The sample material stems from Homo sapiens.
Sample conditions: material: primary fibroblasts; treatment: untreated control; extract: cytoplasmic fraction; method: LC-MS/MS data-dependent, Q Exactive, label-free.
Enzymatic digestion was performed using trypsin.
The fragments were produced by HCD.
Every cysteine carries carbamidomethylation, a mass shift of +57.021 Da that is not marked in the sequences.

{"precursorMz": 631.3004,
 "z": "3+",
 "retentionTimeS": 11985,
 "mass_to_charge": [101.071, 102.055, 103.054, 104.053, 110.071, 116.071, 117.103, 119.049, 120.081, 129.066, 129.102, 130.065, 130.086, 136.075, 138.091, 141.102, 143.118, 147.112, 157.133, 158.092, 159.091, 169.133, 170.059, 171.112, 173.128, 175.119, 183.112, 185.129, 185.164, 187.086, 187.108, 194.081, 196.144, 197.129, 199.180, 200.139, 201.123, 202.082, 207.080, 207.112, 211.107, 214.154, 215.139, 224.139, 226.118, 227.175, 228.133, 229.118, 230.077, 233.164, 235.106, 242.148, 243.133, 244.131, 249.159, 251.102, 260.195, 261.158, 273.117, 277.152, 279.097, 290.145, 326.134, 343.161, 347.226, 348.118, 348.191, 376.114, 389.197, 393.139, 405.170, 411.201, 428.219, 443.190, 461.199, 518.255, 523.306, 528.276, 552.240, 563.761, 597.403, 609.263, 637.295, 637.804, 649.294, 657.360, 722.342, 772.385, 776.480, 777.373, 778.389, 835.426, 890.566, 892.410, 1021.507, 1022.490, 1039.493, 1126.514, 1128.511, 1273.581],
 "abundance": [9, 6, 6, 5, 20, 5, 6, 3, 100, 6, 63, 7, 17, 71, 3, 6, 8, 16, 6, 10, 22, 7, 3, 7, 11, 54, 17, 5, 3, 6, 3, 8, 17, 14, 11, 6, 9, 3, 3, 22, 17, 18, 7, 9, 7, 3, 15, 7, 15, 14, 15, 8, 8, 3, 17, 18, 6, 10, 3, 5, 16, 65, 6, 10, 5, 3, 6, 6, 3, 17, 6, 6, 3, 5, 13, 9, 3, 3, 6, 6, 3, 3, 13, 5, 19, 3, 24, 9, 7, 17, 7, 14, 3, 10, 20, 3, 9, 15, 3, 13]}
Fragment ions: 175.119 is y1+ +R, 290.145 is y2+ +D, 405.170 is y3+ +D, 518.255 is y4+ +L, 649.294 is y5+ +M, 389.197 is y6++ +K, 892.410 is y7+ +D, 1039.493 is y8+ +F, 1126.514 is y9+ +S, 563.761 is y9++, 1273.581 is y10+ +F, 637.295 is y10++, 228.133 is b2+ +LN, 343.161 is b3+ +D, 158.092 is y1-NH3+, 273.117 is y2-NH3+, 211.107 is b2-NH3+, 326.134 is b3-NH3+, 200.139 is a2+, 348.191 is internal-IFS, 393.139 is internal-NDY, 104.053 is Imm-M, 120.081 is Imm-F, 136.075 is Imm-Y
Sequence: LNDYIFSFDKMLDDR
P(correct): 99%
Modified residues: none; Chemical formula: C85H126N20O27S; Calculated mass: 1890.8822 Da; Precursor mass error: -1.5 ppm; Intensity explained: 41%; Cleavages seen: 12 of 14; Source protein: Arginine--tRNA ligase, cytoplasmic (RARS1, P54136); Position in protein: 513-527; Precursor neutral mass: 1890.879 Da; Order not shown by the fragments: L1-N2, Y4-I5